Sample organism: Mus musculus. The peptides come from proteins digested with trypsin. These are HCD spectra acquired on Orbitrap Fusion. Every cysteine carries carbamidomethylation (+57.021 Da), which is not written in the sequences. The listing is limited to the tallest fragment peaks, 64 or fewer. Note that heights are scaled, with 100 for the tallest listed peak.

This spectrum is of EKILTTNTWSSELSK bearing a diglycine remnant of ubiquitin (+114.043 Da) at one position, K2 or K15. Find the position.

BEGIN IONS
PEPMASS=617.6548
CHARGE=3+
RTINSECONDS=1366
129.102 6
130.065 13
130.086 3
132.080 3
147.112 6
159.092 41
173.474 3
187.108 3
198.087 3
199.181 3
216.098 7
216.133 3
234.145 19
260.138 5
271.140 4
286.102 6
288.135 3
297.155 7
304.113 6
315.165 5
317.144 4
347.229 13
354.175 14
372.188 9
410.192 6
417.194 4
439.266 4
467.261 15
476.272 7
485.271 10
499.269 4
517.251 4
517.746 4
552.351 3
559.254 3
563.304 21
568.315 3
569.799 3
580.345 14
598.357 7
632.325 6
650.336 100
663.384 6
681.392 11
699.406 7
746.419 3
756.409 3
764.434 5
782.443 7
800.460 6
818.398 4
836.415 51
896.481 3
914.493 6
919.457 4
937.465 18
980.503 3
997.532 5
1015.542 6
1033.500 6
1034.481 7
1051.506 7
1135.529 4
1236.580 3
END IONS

The modification must be on K2, not on K15, to fit y5 at 563.304, y6 at 650.336 and y7 at 836.415. The modification is on K2: EK(gg)ILTTNTWSSELSK.

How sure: almost certain, 99%
Fragment annotation: 650.336 [y6] | 836.415 [y7] | 159.092 [immonium W] | 563.304 [y5] | 234.145 [y2] | 937.465 [y8] | 467.261 [b3-H2O] | 354.175 [b2-H2O] | 580.345 [b4-H2O] | 347.229 [y3] | 681.392 [b5-H2O] | 485.271 [b3] | 372.188 [b2] | 782.443 [b6-H2O] | 1034.481 [y9-NH3] | 216.098 [int(TN)] | 598.357 [b4] | 1051.506 [y9] | 476.272 [y4] | 699.406 [b5] | 129.102 [y1-H2O] | 1015.542 [b8] | 147.112 [y1] | 286.102 [int(SSE-H2O)] | 304.113 [int(SSE)] | 914.493 [b7] | 1033.500 [y9-H2O] | 632.325 [y6-H2O] | 997.532 [b8-H2O] | 260.138 [int(TW-CO)] | 517.746 [y9-NH3++] | 499.269 [b8-H2O++] | 517.251 [y9-H2O++] | 1135.529 [y10-NH3] | 919.457 [y8-H2O] | 818.398 [y7-H2O] | 317.144 [int(TTN)] | 216.133 [y2-H2O] | 896.481 [b7-H2O] | 130.086 [y1-NH3] | 198.087 [int(TN-H2O)] | 1236.580 [y11-NH3] | 288.135 [int(TW)]